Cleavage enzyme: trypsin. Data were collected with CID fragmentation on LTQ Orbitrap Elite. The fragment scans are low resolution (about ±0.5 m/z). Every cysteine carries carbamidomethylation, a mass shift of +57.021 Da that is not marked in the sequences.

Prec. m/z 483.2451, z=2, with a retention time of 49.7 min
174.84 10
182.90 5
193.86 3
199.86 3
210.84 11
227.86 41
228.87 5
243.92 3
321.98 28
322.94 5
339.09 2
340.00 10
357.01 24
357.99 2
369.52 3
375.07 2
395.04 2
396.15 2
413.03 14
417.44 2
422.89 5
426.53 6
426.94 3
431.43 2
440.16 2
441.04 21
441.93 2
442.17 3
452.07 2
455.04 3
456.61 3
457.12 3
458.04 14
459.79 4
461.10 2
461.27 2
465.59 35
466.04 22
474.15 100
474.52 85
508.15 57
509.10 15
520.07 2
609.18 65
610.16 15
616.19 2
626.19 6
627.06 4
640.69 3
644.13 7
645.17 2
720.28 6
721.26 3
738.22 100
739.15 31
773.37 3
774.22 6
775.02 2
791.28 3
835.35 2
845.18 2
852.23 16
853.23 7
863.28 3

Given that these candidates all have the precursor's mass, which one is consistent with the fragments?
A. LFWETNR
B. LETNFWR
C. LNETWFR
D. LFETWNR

Selected: C, LNETWFR.

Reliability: near certain, 99%
Fragment matches:
- 174.84: y1
- 210.84: b2-NH3
- 227.86: b2
- 321.98: y2
- 340.00: b3-NH3
- 357.01: b3
- 357.99: b3 isotope
- 369.52: y5++
- 426.53: y6++
- 441.04: b4-NH3
- 441.93: b4-NH3 isotope
- 458.04: b4
- 474.15: precursor-H2O++
- 508.15: y3
- 509.10: y3 isotope
- 609.18: y4
- 610.16: y4 isotope
- 616.19: a5
- 626.19: b5-H2O
- 644.13: b5
- 645.17: b5 isotope
- 720.28: y5-H2O
- 738.22: y5
- 739.15: y5 isotope
- 774.22: b6-NH3
- 775.02: b6-NH3 isotope
- 791.28: b6
- 852.23: y6
- 853.23: y6 isotope